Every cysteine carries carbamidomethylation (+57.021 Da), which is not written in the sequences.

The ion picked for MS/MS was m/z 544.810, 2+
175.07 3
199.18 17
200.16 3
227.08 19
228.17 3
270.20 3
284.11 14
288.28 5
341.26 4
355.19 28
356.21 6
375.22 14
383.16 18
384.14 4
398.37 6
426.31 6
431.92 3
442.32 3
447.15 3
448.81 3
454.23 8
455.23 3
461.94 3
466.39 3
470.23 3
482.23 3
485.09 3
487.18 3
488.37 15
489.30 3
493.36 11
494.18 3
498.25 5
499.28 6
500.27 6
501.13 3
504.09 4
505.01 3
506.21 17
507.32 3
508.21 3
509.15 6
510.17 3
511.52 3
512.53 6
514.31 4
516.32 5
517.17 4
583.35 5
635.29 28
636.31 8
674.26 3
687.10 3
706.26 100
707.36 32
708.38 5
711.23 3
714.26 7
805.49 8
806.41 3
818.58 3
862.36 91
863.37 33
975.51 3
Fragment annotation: {"y1+": 175.07, "y3+": 375.22, "y4+": 506.21, "y5+": 635.29, "y6+": 706.26, "y7+": 805.49, "y8+": 862.36, "y9+": 975.51, "y9++": 488.37, "b2+": 227.08, "b3+": 284.11, "b4+": 383.16, "b5+": 454.23, "b6+": 583.35, "b7+": 714.26, "y2-H2O+": 270.20, "a2+": 199.18, "a4+": 355.19, "b4+ 13C": 384.14, "b5+ 13C": 455.23, "y4+ 13C": 507.32, "y5+ 13C": 636.31, "y6+ 13C": 707.36, "y7+ 13C": 806.41, "y8+ 13C": 863.37}
Call: LLGVAEMSLR
Confidence: 99%
Modifications: none | Formula: C47H85N13O14S | Theoretical neutral mass: 1087.6060 Da | Bonds covered: 8 of 9 | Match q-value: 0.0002 | Taxon: Trypanosoma cruzi | Stretches of unproven order: S8-L9

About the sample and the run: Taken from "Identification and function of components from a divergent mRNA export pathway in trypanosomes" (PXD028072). organism=Trypanosoma cruzi Dm28c. Recorded for this sample: strain: Dm28c; genotype: wild type. The enzyme used for digestion was trypsin. Tandem mass spectra were obtained on LTQ Orbitrap XL ETD. Fragment masses are of low resolution, good to about 0.5 m/z.